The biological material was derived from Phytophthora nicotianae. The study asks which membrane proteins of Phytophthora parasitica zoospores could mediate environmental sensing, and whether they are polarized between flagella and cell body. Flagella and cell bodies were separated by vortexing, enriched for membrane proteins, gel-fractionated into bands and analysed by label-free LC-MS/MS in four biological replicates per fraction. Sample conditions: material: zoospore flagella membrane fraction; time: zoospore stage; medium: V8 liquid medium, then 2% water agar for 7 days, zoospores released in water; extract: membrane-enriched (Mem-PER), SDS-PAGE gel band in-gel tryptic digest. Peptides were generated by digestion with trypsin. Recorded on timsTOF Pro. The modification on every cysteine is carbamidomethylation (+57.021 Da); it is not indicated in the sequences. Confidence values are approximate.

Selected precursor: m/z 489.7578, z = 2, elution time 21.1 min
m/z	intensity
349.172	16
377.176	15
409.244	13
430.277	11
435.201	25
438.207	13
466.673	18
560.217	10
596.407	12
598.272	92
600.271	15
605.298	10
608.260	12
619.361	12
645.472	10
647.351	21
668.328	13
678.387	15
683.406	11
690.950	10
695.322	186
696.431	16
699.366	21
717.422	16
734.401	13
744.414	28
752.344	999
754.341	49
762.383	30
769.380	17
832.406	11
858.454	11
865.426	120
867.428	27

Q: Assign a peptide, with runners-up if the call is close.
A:
1) LLGPYMER | confident

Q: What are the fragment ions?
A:
* 435.201 = y_3
* 598.272 = y_4
* 695.322 = y_5
* 752.344 = y_6
* 865.426 = y_7